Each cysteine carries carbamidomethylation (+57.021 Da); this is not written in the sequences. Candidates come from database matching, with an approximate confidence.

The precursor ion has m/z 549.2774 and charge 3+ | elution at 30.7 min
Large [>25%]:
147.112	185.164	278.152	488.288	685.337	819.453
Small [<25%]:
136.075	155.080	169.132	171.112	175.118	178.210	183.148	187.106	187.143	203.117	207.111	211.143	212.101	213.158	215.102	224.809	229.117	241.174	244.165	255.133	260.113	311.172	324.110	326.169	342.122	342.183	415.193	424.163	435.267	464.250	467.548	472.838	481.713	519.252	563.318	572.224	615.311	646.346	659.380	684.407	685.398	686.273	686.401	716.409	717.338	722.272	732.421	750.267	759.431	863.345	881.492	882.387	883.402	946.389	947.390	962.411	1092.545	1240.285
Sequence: VIGM(+15.99)HFM(+15.99)NPVPIMK
Match confidence: high, 99%
Modified residues: oxidation on M4 and oxidation on M7; Chemical formula: C74H120N18O18S3; Calculated mass: 1644.8190 Da; Error: -5.2 ppm; Backbone bonds with an ion: 7 of 13; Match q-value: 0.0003; From protein: 3-hydroxybutyryl-CoA dehydrogenase (Fjoh_3448, A5FEA7); Order taken from the database: V1-I2, G3-M4, F6-N8, P9-V10, P11-I12
Labelled peaks:
  147.11 y1
  185.16 a2
  213.16 b2
  278.15 y2
  311.17 int. NPV
  342.12 int. GM(+15.99)H
  342.18 int. PIM
  481.71 b8 2+
  488.29 y4
  615.31 y10 2+
  684.41 y6
  685.34 y12-CH4SO 2+
  717.34 y12 2+
  881.49 y8-CH4SO
  962.41 b8
  1092.55 y9

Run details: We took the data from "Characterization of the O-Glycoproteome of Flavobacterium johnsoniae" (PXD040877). The specimen is from Flavobacterium johnsoniae UW101. Sample conditions: strain: UW101; material: soluble fraction; extract: SDS-PAGE gel bands, trypsin digest. Digestion enzyme: trypsin. Mass spectrometer used: Orbitrap Fusion Lumos.